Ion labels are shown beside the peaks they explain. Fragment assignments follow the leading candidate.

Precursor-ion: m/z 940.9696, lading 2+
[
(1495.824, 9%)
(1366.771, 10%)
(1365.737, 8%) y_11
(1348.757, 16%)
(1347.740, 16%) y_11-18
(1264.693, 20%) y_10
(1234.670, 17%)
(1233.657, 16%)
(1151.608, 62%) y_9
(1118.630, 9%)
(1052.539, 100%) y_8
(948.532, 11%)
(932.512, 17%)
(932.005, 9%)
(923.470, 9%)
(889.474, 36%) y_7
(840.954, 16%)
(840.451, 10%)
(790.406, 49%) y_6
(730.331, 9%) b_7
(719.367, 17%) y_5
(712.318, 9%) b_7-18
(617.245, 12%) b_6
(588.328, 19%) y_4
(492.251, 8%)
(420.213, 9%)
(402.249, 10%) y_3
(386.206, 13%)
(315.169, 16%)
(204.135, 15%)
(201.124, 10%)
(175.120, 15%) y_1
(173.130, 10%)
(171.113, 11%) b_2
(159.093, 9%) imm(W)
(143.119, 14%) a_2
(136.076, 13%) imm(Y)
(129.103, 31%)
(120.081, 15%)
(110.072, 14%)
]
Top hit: GLDDDTLVYVAMWVQR 99%
Modifications: none
Molecular formula: C84H129N21O26S
Intensity explained: 60%
Bonds covered: 11 of 15
Protein: Uncharacterized protein (DVU_1005, Q72DC4)
Residues: 338-353
Species: Nitratidesulfovibrio vulgaris

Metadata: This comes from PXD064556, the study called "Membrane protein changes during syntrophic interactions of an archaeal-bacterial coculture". The study's record names Nitratidesulfovibrio vulgaris str. Hildenborough and Methanococcus maripaludis S2. Conditions of this sample: material: whole cells; medium: CCMA medium, anaerobic, 37 °C; time: stationary phase. Enzyme used for proteolysis: trypsin. Instrument: Orbitrap Exploris 480; fragmentation: HCD.